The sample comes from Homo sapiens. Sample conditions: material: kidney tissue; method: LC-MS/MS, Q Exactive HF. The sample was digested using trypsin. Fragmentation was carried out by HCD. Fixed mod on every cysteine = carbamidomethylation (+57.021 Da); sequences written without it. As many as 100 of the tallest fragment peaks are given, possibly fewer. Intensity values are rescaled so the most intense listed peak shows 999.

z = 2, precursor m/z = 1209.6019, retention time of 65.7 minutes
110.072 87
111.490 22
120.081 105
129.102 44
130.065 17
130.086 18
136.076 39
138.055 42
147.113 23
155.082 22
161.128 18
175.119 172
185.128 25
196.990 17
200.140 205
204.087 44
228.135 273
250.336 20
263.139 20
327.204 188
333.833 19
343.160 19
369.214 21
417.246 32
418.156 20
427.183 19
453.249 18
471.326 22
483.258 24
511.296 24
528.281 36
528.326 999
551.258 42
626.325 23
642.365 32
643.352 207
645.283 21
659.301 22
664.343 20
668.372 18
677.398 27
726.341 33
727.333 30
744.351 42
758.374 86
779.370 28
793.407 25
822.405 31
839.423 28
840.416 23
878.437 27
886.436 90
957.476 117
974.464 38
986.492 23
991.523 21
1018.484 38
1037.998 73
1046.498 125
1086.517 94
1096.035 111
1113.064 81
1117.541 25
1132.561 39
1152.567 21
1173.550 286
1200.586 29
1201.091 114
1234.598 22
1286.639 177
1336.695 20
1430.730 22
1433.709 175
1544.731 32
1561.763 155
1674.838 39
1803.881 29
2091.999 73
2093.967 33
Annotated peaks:
  120.081 imm(F)
  175.119 y1
  200.140 a2
  228.135 b2
  327.204 b3
  453.249 b5-H2O
  511.296 y4-NH3
  528.281 b6
  528.326 y4
  626.325 y5-NH3
  643.352 y5
  726.341 b8-H2O
  727.333 b8-NH3
  744.351 b8
  758.374 y6
  839.423 b9-H2O
  840.416 b9-NH3
  886.436 y7
  957.476 y8
  974.464 y17++
  1037.998 y19-NH3++
  1046.498 y19++
  1086.517 y9
  1096.035 y20++
  1132.561 b11
  1152.567 y21++
  1173.550 y10
  1200.586 parent-H2O++
  1201.091 parent-NH3++
  1286.639 y11
  1433.709 y12
  1544.731 y13-NH3
  1561.763 y13
  1674.838 y14
  1803.881 y15
  2091.999 y19
Suggested sequence: NLVGSGSEIQFLSEAQDDPQKR
ID confidence: 0.99
Close rivals: none
PTMs: none | Error: +2.9 ppm | Backbone bonds with an ion: 18 of 21 | Organism: Homo sapiens